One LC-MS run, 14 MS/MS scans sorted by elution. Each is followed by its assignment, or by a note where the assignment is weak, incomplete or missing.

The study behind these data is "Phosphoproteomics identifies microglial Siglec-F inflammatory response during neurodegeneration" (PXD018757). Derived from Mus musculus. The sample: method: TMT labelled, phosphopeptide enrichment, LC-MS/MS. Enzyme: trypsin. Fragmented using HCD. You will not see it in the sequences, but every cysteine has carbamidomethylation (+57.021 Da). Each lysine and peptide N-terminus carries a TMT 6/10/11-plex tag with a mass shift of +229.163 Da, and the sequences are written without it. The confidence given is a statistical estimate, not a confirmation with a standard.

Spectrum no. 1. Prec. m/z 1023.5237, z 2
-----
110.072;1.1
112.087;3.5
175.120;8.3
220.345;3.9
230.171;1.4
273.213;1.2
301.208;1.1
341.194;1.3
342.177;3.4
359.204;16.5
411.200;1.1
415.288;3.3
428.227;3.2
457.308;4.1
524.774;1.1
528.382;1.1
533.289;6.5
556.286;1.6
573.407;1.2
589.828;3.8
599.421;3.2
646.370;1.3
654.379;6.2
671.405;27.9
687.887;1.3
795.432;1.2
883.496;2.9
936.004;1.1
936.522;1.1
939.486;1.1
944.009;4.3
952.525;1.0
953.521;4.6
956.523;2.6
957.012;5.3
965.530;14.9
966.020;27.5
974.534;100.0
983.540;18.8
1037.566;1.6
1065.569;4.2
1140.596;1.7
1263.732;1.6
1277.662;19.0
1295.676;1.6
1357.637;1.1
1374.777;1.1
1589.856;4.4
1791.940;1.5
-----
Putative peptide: ARVDHGAEIITQS[+79.9663]PSR
Probability correct: 95%
Peak assignments:
Imm-H 110.072
Imm-R-NH3 112.087
y1+ 175.120
tag ion 230.171
a1+ 273.213
b1+ 301.208
y3-H2O+ 341.194
y3-NH3+ 342.177
y3+ 359.204
y4-H3PO4+ 428.227
b2+ 457.308
b8-NH3++ 524.774
a3+ 528.382
b8++ 533.289
y5-H3PO4+ 556.286
b9++ 589.828
b10++ 646.370
b4-NH3+ 654.379
b4+ 671.405
b11-H2O++ 687.887
b13-H3PO4++ 795.432
y8-H3PO4+ 883.496
b7+ 936.522
precursor-H3PO4++ 974.534
a8+ 1037.566
b8+ 1065.569
y11-H3PO4+ 1140.596
y12-H3PO4+ 1277.662
y12-H2O+ 1357.637
b11-H2O+ 1374.777
b13-H3PO4+ 1589.856

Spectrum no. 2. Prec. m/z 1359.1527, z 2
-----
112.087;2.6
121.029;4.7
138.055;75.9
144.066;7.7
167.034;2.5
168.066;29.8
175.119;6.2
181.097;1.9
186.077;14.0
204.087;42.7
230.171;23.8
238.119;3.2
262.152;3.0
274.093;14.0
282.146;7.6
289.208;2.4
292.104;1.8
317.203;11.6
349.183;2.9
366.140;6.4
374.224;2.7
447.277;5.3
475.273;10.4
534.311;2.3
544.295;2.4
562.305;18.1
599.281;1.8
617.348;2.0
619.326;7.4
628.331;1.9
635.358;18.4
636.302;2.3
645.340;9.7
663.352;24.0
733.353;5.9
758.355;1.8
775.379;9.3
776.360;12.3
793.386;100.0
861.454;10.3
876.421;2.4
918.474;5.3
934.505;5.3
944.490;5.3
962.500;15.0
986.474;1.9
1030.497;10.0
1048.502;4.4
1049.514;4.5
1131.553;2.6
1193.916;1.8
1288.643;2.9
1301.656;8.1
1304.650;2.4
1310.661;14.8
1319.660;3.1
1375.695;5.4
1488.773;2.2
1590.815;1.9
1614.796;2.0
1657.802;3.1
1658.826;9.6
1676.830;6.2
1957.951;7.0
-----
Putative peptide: SGTSTPTTPGSTAIT[+79.9663]PGTPPSYSSR
Probability correct: 55%
Other candidates: SGTSTPTTPGSTAITPGT[+79.9663]PPSYSSR, 40%
Peak assignments, assuming the first:
Imm-R-NH3 112.087
y1+ 175.119
tag ion 230.171
y2+ 262.152
int PPS 282.146
a1+ 289.208
b1+ 317.203
y3+ 349.183
int AIT[+79.9663] 366.140
b2+ 374.224
a3+ 447.277
b3+ 475.273
a4+ 534.311
b4-H2O+ 544.295
b4+ 562.305
y5+ 599.281
a5+ 635.358
b5-H2O+ 645.340
b5+ 663.352
y7-H2O+ 775.379
y7-NH3+ 776.360
y7+ 793.386
b7+ 861.454
y8-H2O+ 876.421
a8+ 934.505
b8-H2O+ 944.490
b8+ 962.500
y10-H2O+ 1030.497
y10+ 1048.502
y10+ isotope 1049.514
y11-H3PO4+ 1131.553
b12+ 1304.650
b13+ 1375.695
b14+ 1488.773

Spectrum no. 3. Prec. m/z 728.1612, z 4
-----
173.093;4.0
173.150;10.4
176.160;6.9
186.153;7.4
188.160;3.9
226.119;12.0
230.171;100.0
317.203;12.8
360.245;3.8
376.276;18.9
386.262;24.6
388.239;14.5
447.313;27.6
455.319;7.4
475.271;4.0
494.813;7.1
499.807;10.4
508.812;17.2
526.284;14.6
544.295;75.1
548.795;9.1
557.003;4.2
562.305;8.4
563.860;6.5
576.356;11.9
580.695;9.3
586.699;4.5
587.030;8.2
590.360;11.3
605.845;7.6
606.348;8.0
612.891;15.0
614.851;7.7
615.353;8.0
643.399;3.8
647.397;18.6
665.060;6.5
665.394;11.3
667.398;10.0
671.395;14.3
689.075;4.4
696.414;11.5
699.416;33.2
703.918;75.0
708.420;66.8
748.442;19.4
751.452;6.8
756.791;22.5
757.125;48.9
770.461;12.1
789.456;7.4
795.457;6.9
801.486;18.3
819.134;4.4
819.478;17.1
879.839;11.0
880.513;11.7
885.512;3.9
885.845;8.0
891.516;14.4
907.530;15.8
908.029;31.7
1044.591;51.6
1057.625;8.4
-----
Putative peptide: SASS[+79.9663]PKPDTKVPQATAEAK
Probability correct: 98%
Peak assignments:
tag ion 230.171
b1+ 317.203
a2+ 360.245
y1+ 376.276
b2+ 388.239
y2+ 447.313
b3+ 475.271
b6-H3PO4++ 499.807
b4-H3PO4+ 544.295
b6++ 548.795
y3+ 576.356
b8-H3PO4++ 605.845
b8-H3PO4++ isotope 606.348
y4+ 647.397
int PKPD 667.398
int KPDT 671.395
y5+ 748.442
y15+++ 756.791
y15+++ isotope 757.125
int PDTKV 770.461
y11++ 801.486
y6+ 819.478
y13++ 907.530
y13++ isotope 908.029
y8+ 1044.591

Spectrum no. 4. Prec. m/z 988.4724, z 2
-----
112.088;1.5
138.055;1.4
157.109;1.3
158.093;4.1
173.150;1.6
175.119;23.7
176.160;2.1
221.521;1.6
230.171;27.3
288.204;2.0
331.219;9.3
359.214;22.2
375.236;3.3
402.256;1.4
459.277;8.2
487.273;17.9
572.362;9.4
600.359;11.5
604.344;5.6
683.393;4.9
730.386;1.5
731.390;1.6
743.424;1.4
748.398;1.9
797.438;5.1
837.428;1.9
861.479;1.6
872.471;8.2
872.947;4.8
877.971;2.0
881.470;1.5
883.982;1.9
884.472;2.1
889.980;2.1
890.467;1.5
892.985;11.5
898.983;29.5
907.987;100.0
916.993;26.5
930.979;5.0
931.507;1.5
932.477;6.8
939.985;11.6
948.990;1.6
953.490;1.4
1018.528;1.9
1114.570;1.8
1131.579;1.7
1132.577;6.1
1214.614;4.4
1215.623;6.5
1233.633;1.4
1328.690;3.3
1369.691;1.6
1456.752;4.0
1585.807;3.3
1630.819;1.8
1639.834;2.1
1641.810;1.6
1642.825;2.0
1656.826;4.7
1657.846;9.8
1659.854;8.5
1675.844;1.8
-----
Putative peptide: EQLM[+15.9949]NS[+79.9663]SLGSGTASLR
Probability correct: 50%
Other candidates: EQLM[+15.9949]NSS[+79.9663]LGSGTASLR, 45%
Peak assignments, assuming the first:
Imm-R-NH3 112.088
y1-H2O+ 157.109
y1-NH3+ 158.093
y1+ 175.119
tag ion 230.171
y2+ 288.204
a1+ 331.219
b1+ 359.214
y3+ 375.236
a2+ 459.277
b2+ 487.273
a3+ 572.362
b3+ 600.359
y6+ 604.344
b4-CH4SO+ 683.393
y8-H2O+ 730.386
y8+ 748.398
b5-CH4SO+ 797.438
y9+ 861.479
y12-H3PO4+ 1131.579

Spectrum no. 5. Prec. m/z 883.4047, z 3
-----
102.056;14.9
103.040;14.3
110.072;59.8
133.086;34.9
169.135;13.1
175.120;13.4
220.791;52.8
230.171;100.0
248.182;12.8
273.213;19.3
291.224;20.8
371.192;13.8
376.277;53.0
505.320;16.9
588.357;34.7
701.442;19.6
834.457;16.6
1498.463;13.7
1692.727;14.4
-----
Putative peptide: ASLSPM[+15.9949]DEPVPDS[+79.9663]ES[+79.9663]PVEK
Probability correct: 50%
Other candidates: anything else, 50%
Peak assignments:
Imm-E 102.056
tag ion 230.171
a1+ 273.213
y1+ 376.277
y2+ 505.320
b4+ 588.357
y4+ 701.442

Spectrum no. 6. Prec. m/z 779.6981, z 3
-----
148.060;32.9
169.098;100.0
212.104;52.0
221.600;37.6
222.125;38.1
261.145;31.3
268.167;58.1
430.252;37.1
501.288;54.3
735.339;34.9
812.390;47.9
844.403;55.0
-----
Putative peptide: EAAGGNDSSGATS[+79.9663]PINPAVALE
Probability correct: 30%
Other candidates: EAAGGNDSS[+79.9663]GATSPINPAVALE, 15%; EAAGGNDS[+79.9663]SGATSPINPAVALE, 10%; anything else, 45%
Peak assignments, assuming the first:
y1+ 148.060
y2+ 261.145
int PAV 268.167
b2+ 430.252
b3+ 501.288
b7+ 844.403

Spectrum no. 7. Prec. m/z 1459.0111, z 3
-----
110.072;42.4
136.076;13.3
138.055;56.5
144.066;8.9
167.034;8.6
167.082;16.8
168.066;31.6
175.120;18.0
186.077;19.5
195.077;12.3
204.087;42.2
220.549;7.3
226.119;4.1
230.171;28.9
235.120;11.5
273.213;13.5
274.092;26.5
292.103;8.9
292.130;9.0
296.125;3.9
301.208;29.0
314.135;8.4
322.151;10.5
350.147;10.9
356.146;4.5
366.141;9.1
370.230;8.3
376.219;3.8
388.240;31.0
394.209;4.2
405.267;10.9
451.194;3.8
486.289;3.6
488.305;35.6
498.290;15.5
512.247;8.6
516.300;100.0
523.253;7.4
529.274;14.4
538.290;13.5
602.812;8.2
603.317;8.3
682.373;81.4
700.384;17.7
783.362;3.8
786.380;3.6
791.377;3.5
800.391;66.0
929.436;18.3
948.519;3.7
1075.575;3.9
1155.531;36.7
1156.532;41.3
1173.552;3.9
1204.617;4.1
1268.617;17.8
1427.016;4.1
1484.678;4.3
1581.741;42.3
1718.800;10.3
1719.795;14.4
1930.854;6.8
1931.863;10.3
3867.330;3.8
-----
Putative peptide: ASQPS[+79.9663]PPAQEAGYSTLAQSYTPDHPSELPEEPSSPQER
Probability correct: 90%
Peak assignments:
Imm-H 110.072
Imm-Y 136.076
y1+ 175.120
int QP 226.119
tag ion 230.171
int HP 235.120
a1+ 273.213
int AGY 292.130
int TPD-H2O 296.125
b1+ 301.208
int TPD 314.135
int HPS 322.151
int PDH 350.147
int PEE 356.146
b2-H2O+ 370.230
b2+ 388.240
int PPAQ 394.209
int TPDH 451.194
a3+ 488.305
b3-H2O+ 498.290
y4-NH3+ 512.247
b3+ 516.300
int PPAQE 523.253
y4+ 529.274
b5-H3PO4+ 682.373
y7-NH3+ 783.362
y14++ 791.377
y7+ 800.391
y8+ 929.436
b9-H3PO4+ 1075.575
y10+ 1155.531
b9-NH3+ 1156.532
b9+ 1173.552
b10-H3PO4+ 1204.617
y11+ 1268.617
y13+ 1484.678
y14+ 1581.741
y15+ 1718.800
y15+ isotope 1719.795

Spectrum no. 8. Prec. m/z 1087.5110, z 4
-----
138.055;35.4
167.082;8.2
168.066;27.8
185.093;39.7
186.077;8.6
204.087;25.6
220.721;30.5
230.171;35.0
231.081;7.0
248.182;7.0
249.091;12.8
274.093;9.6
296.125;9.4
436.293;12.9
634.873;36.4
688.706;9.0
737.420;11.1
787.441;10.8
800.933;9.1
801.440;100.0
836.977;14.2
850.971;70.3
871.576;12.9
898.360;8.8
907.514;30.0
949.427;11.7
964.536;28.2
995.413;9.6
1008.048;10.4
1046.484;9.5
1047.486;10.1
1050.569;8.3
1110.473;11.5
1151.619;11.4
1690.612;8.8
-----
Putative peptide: VGGAKPAGGDFGEVLNSTANATSTM[+15.9949]TTEPPPEQM[+15.9949]TES[+79.9663]P
Probability correct: 40%
Other candidates: anything else, 60%
Peak assignments:
y2-H3PO4+ 185.093
tag ion 230.171
int TM[+15.9949]-H2O 231.081
int TM[+15.9949] 249.091
b5++ 436.293
b10++ 634.873
b13++ 801.440
b14++ 850.971
b5+ 871.576
b15++ 907.514
b16++ 964.536
b17++ 1008.048
y10-H3PO4+ 1110.473

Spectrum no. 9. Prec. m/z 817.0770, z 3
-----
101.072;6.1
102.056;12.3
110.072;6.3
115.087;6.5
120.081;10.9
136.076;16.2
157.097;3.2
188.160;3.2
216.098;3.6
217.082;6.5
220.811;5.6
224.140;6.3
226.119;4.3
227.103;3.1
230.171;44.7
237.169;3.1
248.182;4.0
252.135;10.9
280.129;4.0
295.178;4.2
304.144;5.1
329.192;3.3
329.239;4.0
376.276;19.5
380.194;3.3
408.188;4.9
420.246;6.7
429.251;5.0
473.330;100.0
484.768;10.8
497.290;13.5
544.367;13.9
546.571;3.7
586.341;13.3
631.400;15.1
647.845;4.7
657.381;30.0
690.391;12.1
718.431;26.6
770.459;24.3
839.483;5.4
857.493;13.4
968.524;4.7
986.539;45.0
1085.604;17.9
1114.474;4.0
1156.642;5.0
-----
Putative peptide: VEQALSEVAS[+79.9663]S[+79.9663]LQSSAPK
Probability correct: 95%
Peak assignments:
Imm-Q 101.072
Imm-E 102.056
int QS 216.098
int SE 217.082
tag ion 230.171
y2++ 237.169
b1+ 329.239
y1+ 376.276
y2+ 473.330
y3+ 544.367
b3+ 586.341
y4+ 631.400
b4+ 657.381
y5+ 718.431
b5+ 770.459
b6-H2O+ 839.483
b6+ 857.493
b7-H2O+ 968.524
b7+ 986.539
b8+ 1085.604
b9+ 1156.642

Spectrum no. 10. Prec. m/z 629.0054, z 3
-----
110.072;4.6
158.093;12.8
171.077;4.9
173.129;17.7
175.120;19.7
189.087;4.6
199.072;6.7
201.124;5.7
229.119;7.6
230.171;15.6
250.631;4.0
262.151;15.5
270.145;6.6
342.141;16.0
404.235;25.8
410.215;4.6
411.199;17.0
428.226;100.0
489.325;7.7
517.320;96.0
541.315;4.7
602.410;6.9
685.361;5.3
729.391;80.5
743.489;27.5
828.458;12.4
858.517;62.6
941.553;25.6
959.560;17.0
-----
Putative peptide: SSLLLDTVTSIPS[+79.9663]SR
Probability correct: 85%
Other candidates: SSLLLDTVTSIPSS[+79.9663]R, 10%
Peak assignments, assuming the first:
y1-NH3+ 158.093
int TS-H2O 171.077
int SL-CO 173.129
y1+ 175.120
int TS 189.087
int SL 201.124
int LD 229.119
tag ion 230.171
y2+ 262.151
b2+ 404.235
y4-H3PO4+ 428.226
a3+ 489.325
b3+ 517.320
y5-H3PO4+ 541.315
y7-H3PO4+ 729.391
b5+ 743.489
y8-H3PO4+ 828.458
b6+ 858.517
b7-H2O+ 941.553
b7+ 959.560

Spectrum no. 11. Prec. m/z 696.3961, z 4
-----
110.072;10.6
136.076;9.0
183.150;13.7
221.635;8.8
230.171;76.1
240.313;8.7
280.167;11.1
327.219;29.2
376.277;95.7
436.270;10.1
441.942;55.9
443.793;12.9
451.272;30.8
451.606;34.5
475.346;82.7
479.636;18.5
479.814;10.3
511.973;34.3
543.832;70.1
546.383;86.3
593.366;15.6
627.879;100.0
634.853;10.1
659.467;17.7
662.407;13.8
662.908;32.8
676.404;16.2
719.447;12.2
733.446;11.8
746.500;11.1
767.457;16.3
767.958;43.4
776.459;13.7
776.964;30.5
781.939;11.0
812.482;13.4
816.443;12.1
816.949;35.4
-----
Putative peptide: AKEVAEVS[+79.9663]PLSAANMSIAVK
Probability correct: 99%
Peak assignments:
tag ion 230.171
y1+ 376.277
b4++ 443.793
y2+ 475.346
b6++ 543.832
y3+ 546.383
b7++ 593.366
b8-H3PO4++ 627.879
y4+ 659.467
b9-H3PO4++ 676.404
y5+ 746.500
b11-H3PO4++ 776.459
b10++ 781.939
b11-H2O++ 816.443

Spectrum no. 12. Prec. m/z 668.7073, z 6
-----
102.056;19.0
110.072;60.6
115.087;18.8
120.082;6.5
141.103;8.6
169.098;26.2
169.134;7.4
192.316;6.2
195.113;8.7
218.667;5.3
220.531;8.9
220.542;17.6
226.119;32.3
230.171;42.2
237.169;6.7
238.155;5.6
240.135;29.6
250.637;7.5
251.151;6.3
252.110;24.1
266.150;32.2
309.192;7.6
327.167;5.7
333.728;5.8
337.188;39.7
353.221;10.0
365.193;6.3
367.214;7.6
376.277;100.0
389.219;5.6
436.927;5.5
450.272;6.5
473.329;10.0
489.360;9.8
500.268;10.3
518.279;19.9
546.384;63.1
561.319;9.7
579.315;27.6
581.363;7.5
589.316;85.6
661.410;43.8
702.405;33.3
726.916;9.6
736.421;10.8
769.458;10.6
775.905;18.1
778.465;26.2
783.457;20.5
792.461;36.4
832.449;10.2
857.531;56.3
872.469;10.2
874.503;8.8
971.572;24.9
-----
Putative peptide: NSSAITS[+79.9663]PKGSLPPAALEPQTTVIHNPVDGIK
Probability correct: 65%
Other candidates: NSSAIT[+79.9663]SPKGSLPPAALEPQTTVIHNPVDGIK, 20%; anything else, 15%
Peak assignments, assuming the first:
Imm-E 102.056
Imm-H 110.072
int PA-CO 141.103
int PA 169.098
int PP 195.113
int PQ 226.119
tag ion 230.171
int PAA 240.135
int IH 251.151
int HN 252.110
int PPA 266.150
int PQT 327.167
int PPAA 337.188
int PAAL 353.221
int IHN 365.193
y1+ 376.277
int PPAAL 450.272
y2+ 489.360
b3-H2O+ 500.268
b3+ 518.279
y3+ 546.384
a4+ 561.319
int PPAALE 579.315
b4+ 589.316
y4+ 661.410
b5+ 702.405
b11-H2O++ 775.905
b12-H3PO4++ 792.461
b12-H2O++ 832.449
y6+ 857.531
b7-H3PO4+ 872.469
y14++ 874.503
y7+ 971.572

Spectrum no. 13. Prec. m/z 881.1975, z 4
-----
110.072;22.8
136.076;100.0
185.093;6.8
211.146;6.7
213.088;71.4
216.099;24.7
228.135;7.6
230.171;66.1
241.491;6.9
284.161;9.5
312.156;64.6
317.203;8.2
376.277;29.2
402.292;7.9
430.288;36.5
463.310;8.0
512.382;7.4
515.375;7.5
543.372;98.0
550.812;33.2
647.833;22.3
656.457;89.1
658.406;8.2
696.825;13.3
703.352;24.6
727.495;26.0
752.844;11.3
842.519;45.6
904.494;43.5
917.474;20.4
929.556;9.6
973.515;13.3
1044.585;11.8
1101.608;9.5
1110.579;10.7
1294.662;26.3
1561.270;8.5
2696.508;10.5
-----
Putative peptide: SLLLADSNGYTNLPDVVQPSHS[+79.9663]PTENSK
Probability correct: 90%
Peak assignments:
Imm-H 110.072
Imm-Y 136.076
int PS 185.093
int LP 211.146
int PD 213.088
int TN 216.099
int NL 228.135
tag ion 230.171
int PDV 312.156
b1+ 317.203
y1+ 376.277
a2+ 402.292
b2+ 430.288
y2+ 463.310
a3+ 515.375
b3+ 543.372
y10-H3PO4++ 647.833
b4+ 656.457
y10++ 696.825
b5+ 727.495
b6+ 842.519
y6+ 904.494
b7+ 929.556
y7-H3PO4+ 973.515
y8-H3PO4+ 1110.579
y10-H3PO4+ 1294.662

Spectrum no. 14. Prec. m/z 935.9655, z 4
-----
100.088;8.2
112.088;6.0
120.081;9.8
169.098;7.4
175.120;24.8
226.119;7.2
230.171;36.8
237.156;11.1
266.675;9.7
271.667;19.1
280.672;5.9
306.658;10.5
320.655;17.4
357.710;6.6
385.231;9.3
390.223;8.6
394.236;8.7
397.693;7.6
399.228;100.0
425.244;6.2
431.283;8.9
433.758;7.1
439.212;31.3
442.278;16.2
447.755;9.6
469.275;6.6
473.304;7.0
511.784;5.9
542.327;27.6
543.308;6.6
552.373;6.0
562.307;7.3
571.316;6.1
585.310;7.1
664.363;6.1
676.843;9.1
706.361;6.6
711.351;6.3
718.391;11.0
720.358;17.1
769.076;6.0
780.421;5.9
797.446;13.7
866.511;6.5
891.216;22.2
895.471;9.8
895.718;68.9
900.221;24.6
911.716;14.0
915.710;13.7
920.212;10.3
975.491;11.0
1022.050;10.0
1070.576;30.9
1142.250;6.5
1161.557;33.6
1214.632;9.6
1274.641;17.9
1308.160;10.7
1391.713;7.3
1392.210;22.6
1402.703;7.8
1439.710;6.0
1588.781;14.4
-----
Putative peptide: SRS[+79.9663]PGTPAGEGSGSPPKWQIGEQEFEALM[+15.9949]R
Probability correct: 70%
Other candidates: SRSPGT[+79.9663]PAGEGSGSPPKWQIGEQEFEALM[+15.9949]R, 15%
Peak assignments, assuming the first:
Imm-R-NH3 112.088
Imm-F 120.081
y1+ 175.120
int PAG 226.119
tag ion 230.171
b2++ 237.156
b3-H3PO4++ 271.667
b3++ 320.655
b5++ 397.693
b6-H3PO4++ 399.228
b6-H2O++ 439.212
y4-CH4SO+ 442.278
b7-H3PO4++ 447.755
b2+ 473.304
b9-H3PO4++ 511.784
b3-H3PO4+ 542.327
int PPK 552.373
b13-H3PO4++ 676.843
y6-CH4SO+ 718.391
b14-H3PO4++ 720.358
b6-H3PO4+ 797.446
int PPKWQ 866.511
y8-CH4SO+ 975.491
y10-CH4SO+ 1161.557
y11-CH4SO+ 1274.641
y12-CH4SO+ 1402.703
b14-H3PO4+ 1439.710
y13-CH4SO+ 1588.781